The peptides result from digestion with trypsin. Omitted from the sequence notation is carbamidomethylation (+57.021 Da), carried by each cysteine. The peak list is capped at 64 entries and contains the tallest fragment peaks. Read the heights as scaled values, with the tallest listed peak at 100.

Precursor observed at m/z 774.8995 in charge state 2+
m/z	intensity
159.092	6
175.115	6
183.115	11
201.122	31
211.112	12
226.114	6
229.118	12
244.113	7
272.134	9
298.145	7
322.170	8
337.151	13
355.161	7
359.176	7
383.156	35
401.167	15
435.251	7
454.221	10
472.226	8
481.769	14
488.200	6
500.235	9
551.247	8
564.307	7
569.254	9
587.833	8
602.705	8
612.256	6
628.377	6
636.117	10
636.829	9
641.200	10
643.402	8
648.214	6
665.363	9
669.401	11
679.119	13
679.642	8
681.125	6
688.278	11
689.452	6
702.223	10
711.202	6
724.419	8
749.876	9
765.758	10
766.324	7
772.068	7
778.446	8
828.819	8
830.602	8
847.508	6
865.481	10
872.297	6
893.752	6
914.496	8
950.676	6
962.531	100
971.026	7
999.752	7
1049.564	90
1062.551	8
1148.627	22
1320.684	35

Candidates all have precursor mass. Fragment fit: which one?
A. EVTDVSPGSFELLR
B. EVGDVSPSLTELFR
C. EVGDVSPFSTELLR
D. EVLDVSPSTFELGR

Chosen: B (EVGDVSPSLTELFR). b and y ions matched in the spectrum: 2 for A, 11 for B, 9 for C and 2 for D.

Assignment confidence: very high
Peak identities: a2 at 201.122, b2 at 229.118, b4-H2O at 383.156, b4 at 401.167, y8 2+ at 481.769, b5 at 500.235, b6-H2O at 569.254, y5 at 665.363, y6 at 778.446, y7 at 865.481, y8 at 962.531, y9 at 1049.564, y10 at 1148.627, y12 at 1320.684